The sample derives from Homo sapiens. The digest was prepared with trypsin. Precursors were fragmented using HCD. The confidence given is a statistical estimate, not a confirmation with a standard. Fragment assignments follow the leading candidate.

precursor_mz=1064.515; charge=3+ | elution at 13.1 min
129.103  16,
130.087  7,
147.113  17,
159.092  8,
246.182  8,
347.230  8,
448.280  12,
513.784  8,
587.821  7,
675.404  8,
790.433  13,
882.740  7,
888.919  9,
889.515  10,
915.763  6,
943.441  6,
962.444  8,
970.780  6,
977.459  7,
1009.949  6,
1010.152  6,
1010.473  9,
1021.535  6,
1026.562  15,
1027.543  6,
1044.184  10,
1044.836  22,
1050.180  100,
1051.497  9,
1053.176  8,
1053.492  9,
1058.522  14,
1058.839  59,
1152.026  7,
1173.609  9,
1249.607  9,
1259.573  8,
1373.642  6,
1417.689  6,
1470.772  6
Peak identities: y1 147.113 | y2 246.182 | y3 347.230 | y4 448.280 | y6 675.404 | y7 790.433 | y9 1026.562 | y9++ 513.784 | y12 1417.689 | y15++ 888.919 | y17++ 1010.473 | b16++ 1009.949 | b18++ 1152.026 | y1-H2O 129.103 | y1-NH3 130.087 | y18-NH3++ 1051.497 | b15-H2O++ 943.441 | precursor-H2O+++ 1058.522 | precursor-NH3+++ 1058.839 | imm(W) 159.092
What it could be:
1. [Carbamyl]-GKWERPFEVKDTEEEDFHVDQVTTVK | probable
Calculated mass: 3190.5207 Da
Share of listed intensity explained: 49%
Cleavages seen: 12 of 25
Protein match: Alpha-1-antitrypsin (SERPINA1, P01009)
Protein positions: 216-241
Order taken from the database: G1-V9, K10-D11, T12-E14, E15-D16, Q21-V22